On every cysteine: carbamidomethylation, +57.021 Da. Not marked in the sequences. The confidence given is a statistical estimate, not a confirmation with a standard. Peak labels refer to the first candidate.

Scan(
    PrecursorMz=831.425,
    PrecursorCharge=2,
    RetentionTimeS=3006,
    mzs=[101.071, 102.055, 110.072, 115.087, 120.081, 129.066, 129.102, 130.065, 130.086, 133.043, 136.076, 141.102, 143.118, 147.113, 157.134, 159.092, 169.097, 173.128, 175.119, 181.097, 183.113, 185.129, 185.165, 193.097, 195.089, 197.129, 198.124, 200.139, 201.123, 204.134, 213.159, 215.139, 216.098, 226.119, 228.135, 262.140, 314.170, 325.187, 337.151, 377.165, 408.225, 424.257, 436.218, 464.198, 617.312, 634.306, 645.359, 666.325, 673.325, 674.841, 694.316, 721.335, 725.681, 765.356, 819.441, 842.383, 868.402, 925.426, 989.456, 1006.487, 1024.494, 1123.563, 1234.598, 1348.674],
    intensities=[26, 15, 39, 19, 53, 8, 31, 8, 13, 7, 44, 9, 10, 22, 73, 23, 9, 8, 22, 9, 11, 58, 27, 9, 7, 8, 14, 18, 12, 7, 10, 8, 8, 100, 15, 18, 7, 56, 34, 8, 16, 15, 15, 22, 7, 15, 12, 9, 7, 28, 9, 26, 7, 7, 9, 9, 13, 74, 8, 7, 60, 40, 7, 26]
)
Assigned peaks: Imm-Q = 101.07; Imm-E = 102.06; Imm-F = 120.08; y(1)-H2O = 129.10; y(1)-NH3 = 130.09; y(1) = 147.11; a(2) = 157.13; internal LS-CO = 173.13; internal LS-H2O = 183.11; b(2) = 185.13; internal PQ-CO = 198.12; internal QV-CO = 200.14; internal LS = 201.12; internal PQ = 226.12; internal QV = 228.14; y(2) = 262.14; b(3) = 314.17; internal PQV = 325.19; y(3) = 377.17; internal PQVV = 424.26; y(4) = 464.20; y(12)-H2O²⁺ = 617.31; y(6) = 634.31; y(13)-NH3²⁺ = 666.33; y(13)²⁺ = 674.84; y(7) = 721.34; y(8) = 868.40; y(9) = 925.43; y(10)-H2O = 1006.49; y(10) = 1024.49; y(11) = 1123.56; y(12)-NH3 = 1234.60; y(13) = 1348.67
Leading candidate: AIEPQVVGFSGLSDDK
Assignment confidence: almost certain, 99%
Not ruled out: nothing close
Mods: none; Calculated monoisotopic mass: 1660.8308 Da; Explained intensity: 68%; From protein: BAG family molecular chaperone regulator 5 (Bag5, Q8CI32); Residues whose order the peaks leave open: A1-I2, P4-Q5, G11-L12

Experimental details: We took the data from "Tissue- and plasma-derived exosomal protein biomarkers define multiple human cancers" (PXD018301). Species listed for the study: Homo sapiens and Mus musculus. Proteolytic enzyme: trypsin. Frag. method: HCD.